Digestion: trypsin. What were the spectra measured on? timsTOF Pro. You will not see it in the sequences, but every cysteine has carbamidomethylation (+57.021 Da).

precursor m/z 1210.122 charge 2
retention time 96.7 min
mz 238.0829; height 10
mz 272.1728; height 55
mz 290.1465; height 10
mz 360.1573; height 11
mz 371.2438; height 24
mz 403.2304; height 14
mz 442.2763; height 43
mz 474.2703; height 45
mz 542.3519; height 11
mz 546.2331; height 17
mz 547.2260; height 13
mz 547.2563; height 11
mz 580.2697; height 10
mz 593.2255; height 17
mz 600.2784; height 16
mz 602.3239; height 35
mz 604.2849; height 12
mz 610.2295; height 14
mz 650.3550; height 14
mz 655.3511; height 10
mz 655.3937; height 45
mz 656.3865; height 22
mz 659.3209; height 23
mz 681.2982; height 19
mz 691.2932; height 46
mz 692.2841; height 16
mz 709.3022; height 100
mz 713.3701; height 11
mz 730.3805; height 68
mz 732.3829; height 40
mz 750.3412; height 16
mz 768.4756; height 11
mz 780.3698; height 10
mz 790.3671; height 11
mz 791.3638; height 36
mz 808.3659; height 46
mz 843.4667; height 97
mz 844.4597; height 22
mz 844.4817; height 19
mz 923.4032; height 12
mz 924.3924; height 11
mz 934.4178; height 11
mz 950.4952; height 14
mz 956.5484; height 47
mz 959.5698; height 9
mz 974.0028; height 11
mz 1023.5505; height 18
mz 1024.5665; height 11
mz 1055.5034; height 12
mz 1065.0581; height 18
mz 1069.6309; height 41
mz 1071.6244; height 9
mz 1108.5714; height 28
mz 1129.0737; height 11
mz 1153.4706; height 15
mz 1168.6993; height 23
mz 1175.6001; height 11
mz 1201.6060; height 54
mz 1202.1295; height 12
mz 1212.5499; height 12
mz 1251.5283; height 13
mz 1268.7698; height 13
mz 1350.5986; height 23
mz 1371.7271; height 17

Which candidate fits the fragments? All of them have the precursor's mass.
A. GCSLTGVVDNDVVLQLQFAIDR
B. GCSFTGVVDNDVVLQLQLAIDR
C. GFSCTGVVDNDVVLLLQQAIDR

Answer C: GFSCTGVVDNDVVLLLQQAIDR. Matched b and y ion counts: 3 for A, 12 for B and 15 for C.

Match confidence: very strong
Peaks accounted for:
709.3022	b7
843.4667	y7
730.3805	y6
1201.6060	precursor-NH3 2+
956.5484	y8
691.2932	b7-H2O
808.3659	b8
474.2703	y4
1069.6309	y9
602.3239	y5
1168.6993	y10
1350.5986	b13
681.2982	a7
403.2304	y3
610.2295	b6
1251.5283	b12
923.4032	b9
790.3671	b8-H2O
713.3701	y6-NH3
290.1465	y2
780.3698	a8